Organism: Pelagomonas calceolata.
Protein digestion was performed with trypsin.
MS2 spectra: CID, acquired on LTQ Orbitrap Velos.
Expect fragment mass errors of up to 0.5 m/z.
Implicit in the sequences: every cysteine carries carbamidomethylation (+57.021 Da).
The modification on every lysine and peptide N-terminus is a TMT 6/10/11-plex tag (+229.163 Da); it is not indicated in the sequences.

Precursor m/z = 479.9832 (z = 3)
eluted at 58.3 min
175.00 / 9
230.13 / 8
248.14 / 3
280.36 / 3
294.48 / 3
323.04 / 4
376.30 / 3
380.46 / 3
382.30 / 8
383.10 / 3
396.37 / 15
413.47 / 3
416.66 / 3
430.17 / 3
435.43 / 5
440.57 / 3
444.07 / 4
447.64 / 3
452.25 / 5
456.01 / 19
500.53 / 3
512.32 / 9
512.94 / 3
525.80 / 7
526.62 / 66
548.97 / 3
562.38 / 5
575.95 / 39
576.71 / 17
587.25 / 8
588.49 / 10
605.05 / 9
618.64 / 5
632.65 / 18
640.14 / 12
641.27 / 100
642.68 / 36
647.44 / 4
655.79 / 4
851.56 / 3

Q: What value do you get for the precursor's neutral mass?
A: Take the m/z, subtract 1.00728, multiply what remains by 3, and you get 1436.928 Da.

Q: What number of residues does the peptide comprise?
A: The peptide has 8 residues.

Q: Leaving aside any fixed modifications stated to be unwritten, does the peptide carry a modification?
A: No.

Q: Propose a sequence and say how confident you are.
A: KGFFLVLR
Match probability: 0.99

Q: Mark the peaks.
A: 175.00: y1, 396.37: b3^2, 526.62: b5^2, 575.95: b6^2, 587.25: b1, 632.65: b7^2, 647.44: y5, 851.56: y7

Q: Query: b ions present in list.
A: b1, b3, b5, b6 and b7.

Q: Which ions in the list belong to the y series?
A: y1, y5 and y7.

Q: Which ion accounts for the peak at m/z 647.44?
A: The signal at m/z 647.44 is annotated y5: the last 5 residues (FLVLR), charge 1+.